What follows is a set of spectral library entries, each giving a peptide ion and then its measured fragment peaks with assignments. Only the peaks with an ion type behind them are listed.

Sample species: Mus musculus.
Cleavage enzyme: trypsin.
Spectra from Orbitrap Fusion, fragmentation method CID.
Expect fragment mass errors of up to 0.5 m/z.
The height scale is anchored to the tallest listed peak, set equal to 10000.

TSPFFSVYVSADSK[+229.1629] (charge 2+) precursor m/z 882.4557
376.4:2260 [y1]
463.4:2576 [y2]
578.4:3562 [y3]
649.4:4443 [y4]
736.4:10000 [y5]
737.5:2024 [y5 isotope]
748.4:2605 [b7-H2O]
749.5:1027 [b7-H2O isotope]
766.4:2106 [b7]
788.6:9541 [y12++]
835.4:4336 [y6]
836.6:1292 [y6 isotope]
911.4:1613 [b8-H2O]
929.6:1628 [b8]
980.6:1053 [y7-H2O]
998.5:6196 [y7]
999.6:3184 [y7 isotope]
1010.5:3013 [b9-H2O]
1011.6:1790 [b9-H2O isotope]
1028.4:2878 [b9]
1029.4:1815 [b9 isotope]
1097.5:2303 [y8 or b10-H2O]
1115.5:1388 [b10]
1168.5:1252 [b11-H2O]
1184.5:2036 [y9]
1185.4:979 [y9 isotope]
1301.4:978 [b12]
1388.4:1247 [b13]
Match confidence: confident

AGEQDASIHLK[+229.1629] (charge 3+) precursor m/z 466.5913
230.3:872 [a3]
240.3:508 [b3-H2O]
258.2:1133 [b3]
314.0:1298 [y3++]
370.6:1368 [y4++]
376.4:1188 [y1]
381.1:784 [y8+++]
386.3:759 [b4]
414.2:5840 [y5++]
424.2:2216 [y9+++]
443.3:2085 [y10+++]
449.5:6050 [y6++]
455.3:1234 [b9++]
460.8:1920 [p-H2O+++]
489.5:772 [y2]
501.3:731 [b5]
507.1:8989 [y7++]
571.2:10000 [y8++]
626.7:1288 [y3 or y9-H2O++]
635.7:3035 [y9++]
659.4:2286 [b7]
660.4:631 [b7 isotope]
664.2:3245 [y10++]
Match confidence: confident